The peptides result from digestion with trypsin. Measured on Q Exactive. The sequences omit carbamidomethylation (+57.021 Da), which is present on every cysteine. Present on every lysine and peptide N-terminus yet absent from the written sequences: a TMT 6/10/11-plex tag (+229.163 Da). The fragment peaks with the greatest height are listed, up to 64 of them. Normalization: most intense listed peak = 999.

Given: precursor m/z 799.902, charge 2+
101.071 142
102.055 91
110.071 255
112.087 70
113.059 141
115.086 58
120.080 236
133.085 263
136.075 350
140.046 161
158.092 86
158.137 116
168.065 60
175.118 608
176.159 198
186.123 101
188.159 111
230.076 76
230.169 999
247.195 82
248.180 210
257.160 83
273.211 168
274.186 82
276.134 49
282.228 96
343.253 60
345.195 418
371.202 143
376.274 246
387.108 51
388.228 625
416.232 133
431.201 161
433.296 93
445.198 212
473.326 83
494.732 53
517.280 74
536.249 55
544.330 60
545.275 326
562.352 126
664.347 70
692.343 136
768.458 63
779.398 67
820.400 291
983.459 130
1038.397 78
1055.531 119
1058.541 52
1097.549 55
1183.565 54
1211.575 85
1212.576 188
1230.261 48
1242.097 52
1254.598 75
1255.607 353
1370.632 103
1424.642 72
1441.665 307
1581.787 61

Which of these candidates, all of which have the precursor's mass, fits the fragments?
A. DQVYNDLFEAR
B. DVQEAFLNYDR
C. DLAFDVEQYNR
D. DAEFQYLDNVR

The peptide is DAEFQYLDNVR (D). Matched b and y ions per candidate: 3 for A, 3 for B, 3 for C and 13 for D.

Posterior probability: 99%
Peak annotations: 230.169 = tag ion | 388.228 = y(3) | 175.118 = y(1) | 345.195 = b(1) | 136.075 = Imm-Y | 545.275 = b(3) | 820.400 = b(5) | 120.080 = Imm-F | 371.202 = y(3)-NH3 | 101.071 = Imm-Q | 692.343 = b(4) | 416.232 = b(2) | 983.459 = b(6) | 102.055 = Imm-E | 158.092 = y(1)-NH3 | 1211.575 = b(8) | 257.160 = y(2)-NH3 | 274.186 = y(2) | 1254.598 = y(10) | 517.280 = a(3) | 112.087 = Imm-R-NH3 | 664.347 = a(4) | 779.398 = y(6) | 1183.565 = y(9)